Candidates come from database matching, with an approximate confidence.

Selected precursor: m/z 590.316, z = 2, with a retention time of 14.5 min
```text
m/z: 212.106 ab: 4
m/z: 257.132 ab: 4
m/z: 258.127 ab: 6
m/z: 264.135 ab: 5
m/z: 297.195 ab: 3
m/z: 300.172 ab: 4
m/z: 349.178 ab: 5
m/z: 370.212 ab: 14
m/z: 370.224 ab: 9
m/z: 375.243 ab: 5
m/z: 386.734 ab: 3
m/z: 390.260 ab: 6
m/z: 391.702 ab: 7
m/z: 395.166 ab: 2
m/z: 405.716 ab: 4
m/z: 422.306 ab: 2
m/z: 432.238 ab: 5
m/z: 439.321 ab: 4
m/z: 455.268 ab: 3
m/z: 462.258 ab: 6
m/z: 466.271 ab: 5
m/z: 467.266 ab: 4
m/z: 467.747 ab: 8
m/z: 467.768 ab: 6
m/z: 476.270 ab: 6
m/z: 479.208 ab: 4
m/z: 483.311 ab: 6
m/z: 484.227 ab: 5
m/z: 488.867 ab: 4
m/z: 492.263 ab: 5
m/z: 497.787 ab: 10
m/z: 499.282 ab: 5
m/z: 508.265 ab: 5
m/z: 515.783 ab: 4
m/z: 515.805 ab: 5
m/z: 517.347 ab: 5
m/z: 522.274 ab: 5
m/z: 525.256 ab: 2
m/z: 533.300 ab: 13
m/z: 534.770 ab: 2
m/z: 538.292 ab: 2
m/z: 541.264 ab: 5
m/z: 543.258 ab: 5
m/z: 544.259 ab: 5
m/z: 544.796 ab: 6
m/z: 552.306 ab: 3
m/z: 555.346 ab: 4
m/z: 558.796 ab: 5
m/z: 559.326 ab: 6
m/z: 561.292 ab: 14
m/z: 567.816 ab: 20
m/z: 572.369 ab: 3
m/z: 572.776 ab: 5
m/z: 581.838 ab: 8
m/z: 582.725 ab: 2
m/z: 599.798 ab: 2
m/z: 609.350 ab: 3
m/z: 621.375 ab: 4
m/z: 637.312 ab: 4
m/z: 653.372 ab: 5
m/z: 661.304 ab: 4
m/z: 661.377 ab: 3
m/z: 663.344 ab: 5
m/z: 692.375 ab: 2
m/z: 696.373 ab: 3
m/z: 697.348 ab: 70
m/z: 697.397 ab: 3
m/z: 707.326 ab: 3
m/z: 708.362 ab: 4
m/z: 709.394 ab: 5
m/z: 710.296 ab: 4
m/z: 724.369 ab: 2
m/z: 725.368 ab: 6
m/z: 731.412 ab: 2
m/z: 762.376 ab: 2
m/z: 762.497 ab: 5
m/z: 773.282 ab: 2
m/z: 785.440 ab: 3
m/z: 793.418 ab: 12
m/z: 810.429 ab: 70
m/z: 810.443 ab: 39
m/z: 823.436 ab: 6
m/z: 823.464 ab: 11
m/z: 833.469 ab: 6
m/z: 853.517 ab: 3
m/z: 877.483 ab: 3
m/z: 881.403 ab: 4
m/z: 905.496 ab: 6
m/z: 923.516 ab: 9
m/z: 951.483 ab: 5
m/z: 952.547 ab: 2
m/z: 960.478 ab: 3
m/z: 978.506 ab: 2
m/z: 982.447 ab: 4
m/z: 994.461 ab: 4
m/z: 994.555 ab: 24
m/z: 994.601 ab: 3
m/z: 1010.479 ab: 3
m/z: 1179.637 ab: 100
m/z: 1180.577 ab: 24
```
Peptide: (cam)-GAALLHQEGAR [0.50]
Precursor neutral mass: 1178.617 Da
Assigned peaks: 1179.637 p, 697.348 y6, 810.429 y7, 994.555 y9, 370.212 b4, 533.300 y10²⁺, 497.787 y9²⁺, 923.516 y8, 467.747 b9²⁺, 905.496 y8-H2O, 462.258 y8²⁺, 349.178 y6²⁺, 543.258 y5-NH3, 257.132 b3, 405.716 y7²⁺

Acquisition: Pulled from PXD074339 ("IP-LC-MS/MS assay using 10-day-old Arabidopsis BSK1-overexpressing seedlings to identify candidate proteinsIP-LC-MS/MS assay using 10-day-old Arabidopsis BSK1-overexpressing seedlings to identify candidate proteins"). Sampled organism(s): Arabidopsis thaliana. Sample details: material: seedlings; time: 10 days; extract: anti-GFP immunoprecipitation. Proteolysis was carried out with trypsin. The instrument was timsTOF Pro, and the fragmentation method was CID.